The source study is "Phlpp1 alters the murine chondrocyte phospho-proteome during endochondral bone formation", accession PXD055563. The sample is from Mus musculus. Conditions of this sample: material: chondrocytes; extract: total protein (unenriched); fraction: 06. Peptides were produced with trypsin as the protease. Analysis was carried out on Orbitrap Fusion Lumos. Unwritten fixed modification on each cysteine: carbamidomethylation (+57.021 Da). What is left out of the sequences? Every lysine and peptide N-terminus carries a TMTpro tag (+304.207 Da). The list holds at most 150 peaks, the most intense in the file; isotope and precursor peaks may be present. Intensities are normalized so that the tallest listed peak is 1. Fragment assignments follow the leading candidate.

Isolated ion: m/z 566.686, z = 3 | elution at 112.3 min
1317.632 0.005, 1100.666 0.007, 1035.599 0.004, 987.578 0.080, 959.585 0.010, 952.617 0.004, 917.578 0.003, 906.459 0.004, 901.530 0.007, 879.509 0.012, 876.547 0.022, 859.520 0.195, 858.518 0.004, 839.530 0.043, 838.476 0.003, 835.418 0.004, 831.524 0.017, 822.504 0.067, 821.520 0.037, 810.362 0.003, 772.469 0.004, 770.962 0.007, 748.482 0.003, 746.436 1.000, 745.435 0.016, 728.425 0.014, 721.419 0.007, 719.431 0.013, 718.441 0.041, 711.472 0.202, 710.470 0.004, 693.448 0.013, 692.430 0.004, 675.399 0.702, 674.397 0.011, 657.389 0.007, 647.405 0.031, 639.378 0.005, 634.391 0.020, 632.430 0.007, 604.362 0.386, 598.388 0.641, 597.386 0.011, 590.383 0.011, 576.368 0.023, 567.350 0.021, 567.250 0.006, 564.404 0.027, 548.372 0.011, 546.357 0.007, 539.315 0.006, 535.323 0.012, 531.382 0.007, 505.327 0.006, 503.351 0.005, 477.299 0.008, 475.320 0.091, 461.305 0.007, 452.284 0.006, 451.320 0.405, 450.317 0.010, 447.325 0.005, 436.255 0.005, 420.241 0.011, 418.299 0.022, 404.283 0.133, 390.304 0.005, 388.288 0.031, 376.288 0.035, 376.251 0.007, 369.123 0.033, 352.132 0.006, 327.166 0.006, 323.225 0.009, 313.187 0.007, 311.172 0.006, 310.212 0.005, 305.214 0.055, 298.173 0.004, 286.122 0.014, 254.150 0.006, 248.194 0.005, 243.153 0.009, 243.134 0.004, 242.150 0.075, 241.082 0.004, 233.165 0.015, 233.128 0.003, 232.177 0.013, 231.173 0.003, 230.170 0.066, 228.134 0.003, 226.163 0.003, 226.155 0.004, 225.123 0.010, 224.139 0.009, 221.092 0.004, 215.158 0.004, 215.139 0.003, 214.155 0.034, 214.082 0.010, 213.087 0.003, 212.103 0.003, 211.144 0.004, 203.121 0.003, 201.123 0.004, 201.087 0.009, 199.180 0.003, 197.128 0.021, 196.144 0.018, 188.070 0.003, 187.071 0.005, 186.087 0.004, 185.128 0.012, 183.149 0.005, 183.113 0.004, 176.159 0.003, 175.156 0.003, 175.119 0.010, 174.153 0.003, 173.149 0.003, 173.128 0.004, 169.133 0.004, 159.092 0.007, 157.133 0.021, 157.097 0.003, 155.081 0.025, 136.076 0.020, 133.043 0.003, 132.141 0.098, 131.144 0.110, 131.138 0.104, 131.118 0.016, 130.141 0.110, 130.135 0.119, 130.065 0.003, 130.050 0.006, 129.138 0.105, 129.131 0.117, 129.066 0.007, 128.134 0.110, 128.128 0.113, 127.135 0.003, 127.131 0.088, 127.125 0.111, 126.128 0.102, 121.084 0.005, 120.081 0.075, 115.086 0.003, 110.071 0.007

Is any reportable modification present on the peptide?
Negative.

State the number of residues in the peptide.
Number of residues: 10.

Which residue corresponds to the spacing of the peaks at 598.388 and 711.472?
Gap of 113.084 observed, consistent with residue mass 113.084 for leucine or isoleucine (L/I).

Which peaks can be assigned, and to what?
451.320 y1 +K, 226.163 y1 2+, 598.388 y2 +F, 711.472 y3 +I, 839.530 y4 +Q, 952.617 y5 +L, 404.283 b1 +V, 475.320 b2 +A, 604.362 b3 +E, 675.399 b4 +A, 746.436 b5 +A, 859.520 b6 +L, 987.578 b7 +Q, 1100.666 b8 +I, 821.520 y4-H2O, 822.504 y4-NH3, 639.378 y9-NH3 2+, 657.389 b4-H2O, 728.425 b5-H2O, 376.288 a1, 447.325 a2, 576.368 a3, 647.405 a4, 718.441 a5, 831.524 a6, 959.585 a7, 157.133 int(AL-CO), 185.128 int(AL), 201.087 int(AE), 214.155 int(LQ-CO), 242.150 int(LQ), 313.187 int(ALQ), 120.081 Imm-F, 305.214 tag ion, 126.128 tag reporter, 127.125 tag reporter, 127.131 tag reporter, 127.135 tag reporter, 128.128 tag reporter, 128.134 tag reporter, 129.131 tag reporter, 129.138 tag reporter, 130.135 tag reporter, 130.141 tag reporter, 131.138 tag reporter, 131.144 tag reporter, 132.141 tag reporter, 121.084 Imm-F M+1, 215.158 int(LQ-CO) M+1, 243.153 int(LQ) M+1

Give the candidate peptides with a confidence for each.
* VAEAALQIFK (confidence 99%)

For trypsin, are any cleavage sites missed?
No missed sites.

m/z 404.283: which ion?
m/z 404.283 is assigned as b1, that is, the first residue (V), charge 1+.